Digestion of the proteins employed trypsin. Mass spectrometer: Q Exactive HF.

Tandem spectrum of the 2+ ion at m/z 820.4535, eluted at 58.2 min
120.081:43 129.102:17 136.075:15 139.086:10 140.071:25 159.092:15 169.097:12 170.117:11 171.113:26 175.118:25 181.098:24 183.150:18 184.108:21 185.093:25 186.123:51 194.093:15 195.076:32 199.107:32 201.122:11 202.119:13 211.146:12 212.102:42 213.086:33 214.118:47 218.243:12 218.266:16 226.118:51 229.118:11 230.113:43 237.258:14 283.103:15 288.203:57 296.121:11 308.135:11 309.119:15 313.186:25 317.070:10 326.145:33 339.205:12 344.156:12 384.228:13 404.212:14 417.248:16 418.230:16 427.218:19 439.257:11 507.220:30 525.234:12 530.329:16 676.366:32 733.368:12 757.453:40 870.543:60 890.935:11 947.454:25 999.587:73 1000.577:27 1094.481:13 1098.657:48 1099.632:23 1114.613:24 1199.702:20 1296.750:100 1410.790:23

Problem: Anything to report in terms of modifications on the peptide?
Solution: No, there is none to report.

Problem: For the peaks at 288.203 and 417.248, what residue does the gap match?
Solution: A difference of 129.045 is observed; it matches glutamate (E), residue mass 129.043.

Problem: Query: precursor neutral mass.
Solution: 1638.892 Da, the result of (m/z minus 1.00728) times 2.

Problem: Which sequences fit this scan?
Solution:
1. QTNPTVELNLLELR - 99%

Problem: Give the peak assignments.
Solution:
1296.750,y11
999.587,y8
870.543,y7
288.203,y2
1098.657,y9
230.113,b2
212.102,b2-H2O
757.453,y6
213.086,b2-NH3
326.145,b3-H2O
199.107,internal-PT
171.113,internal-PT-CO
175.118,y1
181.098,internal-PT-H2O
1410.790,y12
1199.702,y10
427.218,internal-PTVE
417.248,y3
530.329,y4
202.119,a2
344.156,b3
525.234,b5-NH3
201.122,internal-TV
229.118,internal-VE

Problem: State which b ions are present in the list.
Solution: b2 and b3.